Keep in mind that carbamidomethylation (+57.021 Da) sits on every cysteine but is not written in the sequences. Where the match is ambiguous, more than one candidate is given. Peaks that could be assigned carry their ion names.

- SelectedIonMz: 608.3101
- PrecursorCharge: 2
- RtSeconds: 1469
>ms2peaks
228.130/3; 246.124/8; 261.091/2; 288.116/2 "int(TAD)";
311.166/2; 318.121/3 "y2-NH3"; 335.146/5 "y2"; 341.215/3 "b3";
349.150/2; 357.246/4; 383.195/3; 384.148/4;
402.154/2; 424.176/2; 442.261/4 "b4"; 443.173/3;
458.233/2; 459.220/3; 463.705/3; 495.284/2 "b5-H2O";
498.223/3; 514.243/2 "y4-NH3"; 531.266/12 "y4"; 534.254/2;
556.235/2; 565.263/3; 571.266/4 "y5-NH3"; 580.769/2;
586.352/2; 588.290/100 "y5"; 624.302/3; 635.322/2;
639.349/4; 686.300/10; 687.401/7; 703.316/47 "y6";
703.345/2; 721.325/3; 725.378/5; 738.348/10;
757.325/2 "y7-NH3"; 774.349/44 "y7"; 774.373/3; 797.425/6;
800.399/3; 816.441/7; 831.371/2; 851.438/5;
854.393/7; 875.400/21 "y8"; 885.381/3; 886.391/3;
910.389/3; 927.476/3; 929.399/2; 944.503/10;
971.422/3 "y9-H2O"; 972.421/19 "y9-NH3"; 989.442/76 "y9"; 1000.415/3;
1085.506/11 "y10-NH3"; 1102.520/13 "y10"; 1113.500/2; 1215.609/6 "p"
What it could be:
* IINTADGPVCR	0.99
Mods: only the fixed ones | Precursor error: -1.7 ppm | Share of listed intensity explained: 70% | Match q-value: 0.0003 | Source protein: Uncharacterized protein LOC109067214 isoform X2 (LOC109067214, A0A9R0ADV1) | Order not shown by the fragments: P8-V9, C10-R11

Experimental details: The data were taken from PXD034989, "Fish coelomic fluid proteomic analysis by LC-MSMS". Protease used: trypsin. These spectra were measured on timsTOF Pro.